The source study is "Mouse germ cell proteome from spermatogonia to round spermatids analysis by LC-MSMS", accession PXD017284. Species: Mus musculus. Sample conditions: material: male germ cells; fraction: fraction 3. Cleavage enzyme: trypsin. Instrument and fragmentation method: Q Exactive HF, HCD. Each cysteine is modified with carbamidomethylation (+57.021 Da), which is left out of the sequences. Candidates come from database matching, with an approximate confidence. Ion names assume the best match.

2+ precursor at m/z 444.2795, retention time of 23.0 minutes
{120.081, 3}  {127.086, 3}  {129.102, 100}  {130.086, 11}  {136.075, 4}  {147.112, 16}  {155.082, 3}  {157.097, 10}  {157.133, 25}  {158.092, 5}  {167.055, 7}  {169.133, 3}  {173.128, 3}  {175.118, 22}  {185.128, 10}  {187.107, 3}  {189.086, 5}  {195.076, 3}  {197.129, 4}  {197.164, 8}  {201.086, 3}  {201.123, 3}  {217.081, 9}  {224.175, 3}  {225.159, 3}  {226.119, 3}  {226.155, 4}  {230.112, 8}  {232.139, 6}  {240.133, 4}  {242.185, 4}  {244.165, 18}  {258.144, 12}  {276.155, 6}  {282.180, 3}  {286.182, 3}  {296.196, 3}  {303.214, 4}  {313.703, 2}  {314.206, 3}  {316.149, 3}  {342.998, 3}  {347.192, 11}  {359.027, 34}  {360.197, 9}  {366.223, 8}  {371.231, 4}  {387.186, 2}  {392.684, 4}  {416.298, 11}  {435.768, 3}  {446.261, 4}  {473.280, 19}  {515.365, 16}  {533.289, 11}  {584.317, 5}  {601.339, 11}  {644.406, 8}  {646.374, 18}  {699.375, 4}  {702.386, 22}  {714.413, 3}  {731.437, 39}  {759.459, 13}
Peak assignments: y1 +K (147.112), y2 +E (276.155), y3 +A (347.192), y4 +V (446.261), y5 +S (533.289), y6 +L (646.374), y7 +L (759.459), b2 +KL (242.185), b7++ (371.231), y1-H2O (129.102), y1-NH3 (130.086), y2-H2O (258.144), b2-H2O (224.175), b2-NH3 (225.159), parent-NH3++ (435.768)
Sequences that fit:
1. KLLSVAEK, 0.99
PTMs: none
Elemental formula: C40H74N10O12
Calculated monoisotopic mass: 886.5488 Da
Precursor mass error: -4.9 ppm
Matched intensity: 36%
Bonds covered: 7 of 7
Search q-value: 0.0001
Protein match: Enhancer of mRNA-decapping protein 3 (Edc3, Q8K2D3)
Protein positions: 289-296
Species: Mus musculus
Order not shown by the fragments: none
Probable co-eluting peptide: GVSEVLKR, 2+, precursor 444.27. Ions: b2 (157.097), y1 (175.118), y2 (303.214), y3 (416.298), y4 (515.365), y5 (644.406), y6 (731.437)